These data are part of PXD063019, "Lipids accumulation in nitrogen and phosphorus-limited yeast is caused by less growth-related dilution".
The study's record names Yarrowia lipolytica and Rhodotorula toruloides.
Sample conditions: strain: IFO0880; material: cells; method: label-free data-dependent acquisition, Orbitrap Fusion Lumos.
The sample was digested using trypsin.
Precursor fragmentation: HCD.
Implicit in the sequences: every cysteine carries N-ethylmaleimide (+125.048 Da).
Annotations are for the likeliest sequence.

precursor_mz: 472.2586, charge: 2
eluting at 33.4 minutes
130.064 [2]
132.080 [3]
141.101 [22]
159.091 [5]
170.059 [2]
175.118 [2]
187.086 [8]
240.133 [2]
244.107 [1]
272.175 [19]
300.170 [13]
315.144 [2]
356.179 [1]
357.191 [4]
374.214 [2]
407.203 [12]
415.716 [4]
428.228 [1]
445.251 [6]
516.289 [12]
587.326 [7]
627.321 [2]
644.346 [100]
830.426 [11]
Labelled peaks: y1 at 175.12 | y3 at 374.21 | y4 at 445.25 | y5 at 516.29 | y6 at 587.33 | y7 at 644.35 | y8 at 830.43 | y8++ at 415.72 | b2 at 300.17 | b3 at 357.19 | b4 at 428.23 | y7-NH3 at 627.32 | y8-NH3++ at 407.20 | a2 at 272.18 | int. WG at 244.11 | int. WGA at 315.14 | Imm-W at 159.09
Proposed peptides:
1. LWGAAAQAR	confident
Monoisotopic mass: 942.5035 Da
Precursor error: -1.0 ppm
Bonds covered: 7 of 8
Precursor neutral mass: 942.503 Da